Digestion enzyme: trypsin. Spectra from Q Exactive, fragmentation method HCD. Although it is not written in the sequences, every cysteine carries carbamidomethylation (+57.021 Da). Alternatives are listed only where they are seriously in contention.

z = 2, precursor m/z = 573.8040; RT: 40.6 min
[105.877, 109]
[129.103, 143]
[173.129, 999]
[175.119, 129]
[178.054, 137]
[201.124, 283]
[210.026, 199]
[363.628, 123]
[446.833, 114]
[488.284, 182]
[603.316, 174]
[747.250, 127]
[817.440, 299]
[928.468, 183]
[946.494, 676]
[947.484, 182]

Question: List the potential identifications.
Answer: TVETLDIAER, near certain, 99%

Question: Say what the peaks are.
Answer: 173.129 (a2), 175.119 (y1), 201.124 (b2), 488.284 (y4), 603.316 (y5), 817.440 (y7), 928.468 (y8-18), 946.494 (y8)

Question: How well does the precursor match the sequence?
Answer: The deviation from the calculated m/z of 573.8037 is +0.5 ppm.

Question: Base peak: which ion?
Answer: The ion at m/z 173.129 is a2, corresponding to the first 2 residues (TV), charge 1+, minus CO.

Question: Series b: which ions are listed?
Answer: b2.